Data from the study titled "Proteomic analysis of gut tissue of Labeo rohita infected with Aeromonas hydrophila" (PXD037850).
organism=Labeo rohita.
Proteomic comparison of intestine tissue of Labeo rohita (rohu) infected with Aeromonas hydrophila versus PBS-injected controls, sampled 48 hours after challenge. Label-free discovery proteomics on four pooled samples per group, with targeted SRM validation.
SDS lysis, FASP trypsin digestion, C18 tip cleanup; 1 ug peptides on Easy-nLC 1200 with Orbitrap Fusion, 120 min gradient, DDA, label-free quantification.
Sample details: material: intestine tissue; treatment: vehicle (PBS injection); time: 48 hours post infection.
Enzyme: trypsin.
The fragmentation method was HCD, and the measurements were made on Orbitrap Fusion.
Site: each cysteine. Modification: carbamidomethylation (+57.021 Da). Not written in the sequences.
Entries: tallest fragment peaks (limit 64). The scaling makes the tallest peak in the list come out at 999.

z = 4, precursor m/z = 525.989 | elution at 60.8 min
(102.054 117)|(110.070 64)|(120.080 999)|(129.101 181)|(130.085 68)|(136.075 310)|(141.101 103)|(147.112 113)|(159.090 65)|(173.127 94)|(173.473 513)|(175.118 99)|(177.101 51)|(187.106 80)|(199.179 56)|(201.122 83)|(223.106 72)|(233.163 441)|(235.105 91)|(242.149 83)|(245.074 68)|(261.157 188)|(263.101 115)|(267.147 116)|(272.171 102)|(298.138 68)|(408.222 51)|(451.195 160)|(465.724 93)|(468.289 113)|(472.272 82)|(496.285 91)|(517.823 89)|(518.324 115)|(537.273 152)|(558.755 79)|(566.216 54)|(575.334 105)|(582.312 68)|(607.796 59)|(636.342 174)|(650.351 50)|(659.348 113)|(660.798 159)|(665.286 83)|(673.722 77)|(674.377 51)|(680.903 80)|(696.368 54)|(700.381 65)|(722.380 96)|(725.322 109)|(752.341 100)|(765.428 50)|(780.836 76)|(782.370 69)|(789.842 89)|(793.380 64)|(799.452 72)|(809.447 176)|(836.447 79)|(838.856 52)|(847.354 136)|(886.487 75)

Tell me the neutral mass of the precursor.
It is 2099.927 Da, since (m/z − 1.00728) × 4 gives that value.

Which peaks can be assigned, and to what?
y1 = 147.112 | y4 = 451.195 | y5 = 566.216 | y6 = 665.286 | y7 = 793.380 | y8++ = 465.724 | y10++ = 558.755 | y12++ = 660.798 | y13++ = 725.322 | y14++ = 789.842 | y15++ = 847.354 | b2 = 261.157 | b3 = 408.222 | y1-H2O = 129.101 | y1-NH3 = 130.085 | y14-H2O++ = 780.836 | a2 = 233.163 | imm. E = 102.054 | imm. H = 110.070 | imm. F = 120.080

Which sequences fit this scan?
LFFDEEGFADHKVDCGSK
Est. probability: 99%
Other possibilities: none

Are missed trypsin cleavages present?
It contains 1, located after K12.